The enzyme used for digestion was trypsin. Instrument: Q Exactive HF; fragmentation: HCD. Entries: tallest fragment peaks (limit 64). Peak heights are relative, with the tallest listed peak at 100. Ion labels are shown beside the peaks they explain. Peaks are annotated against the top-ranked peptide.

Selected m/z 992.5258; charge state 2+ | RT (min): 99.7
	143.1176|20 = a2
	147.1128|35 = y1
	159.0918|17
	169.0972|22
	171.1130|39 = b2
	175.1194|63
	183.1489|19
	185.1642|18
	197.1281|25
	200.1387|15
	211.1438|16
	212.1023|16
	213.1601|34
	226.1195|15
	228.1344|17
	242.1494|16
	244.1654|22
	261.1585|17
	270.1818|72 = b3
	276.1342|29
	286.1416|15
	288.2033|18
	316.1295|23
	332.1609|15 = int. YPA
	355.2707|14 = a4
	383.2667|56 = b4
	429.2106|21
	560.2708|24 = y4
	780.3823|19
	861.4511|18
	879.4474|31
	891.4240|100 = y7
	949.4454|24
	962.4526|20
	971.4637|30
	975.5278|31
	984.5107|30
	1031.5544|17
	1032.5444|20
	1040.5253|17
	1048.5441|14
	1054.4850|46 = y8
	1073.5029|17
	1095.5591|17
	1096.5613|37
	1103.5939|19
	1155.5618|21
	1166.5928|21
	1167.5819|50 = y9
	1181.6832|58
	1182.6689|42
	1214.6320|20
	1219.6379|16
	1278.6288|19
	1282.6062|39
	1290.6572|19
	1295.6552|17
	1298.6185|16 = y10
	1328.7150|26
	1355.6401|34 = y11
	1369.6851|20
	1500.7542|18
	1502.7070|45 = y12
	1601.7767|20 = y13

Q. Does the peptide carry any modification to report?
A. None.

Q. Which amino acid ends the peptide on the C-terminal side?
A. The residue is lysine (K).

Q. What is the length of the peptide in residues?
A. Residues: 17.

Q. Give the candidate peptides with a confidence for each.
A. AVVLVFGMLYPAYYSYK
Confidence in the match: high, 99%

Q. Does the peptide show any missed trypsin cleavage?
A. Zero.

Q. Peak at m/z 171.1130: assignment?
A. m/z 171.1130, ion b2, the first 2 residues (AV), charge 1+.

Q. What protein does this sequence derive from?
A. Receptor expression-enhancing protein 3 (REEP3, Q6NUK4), residues 9 to 25.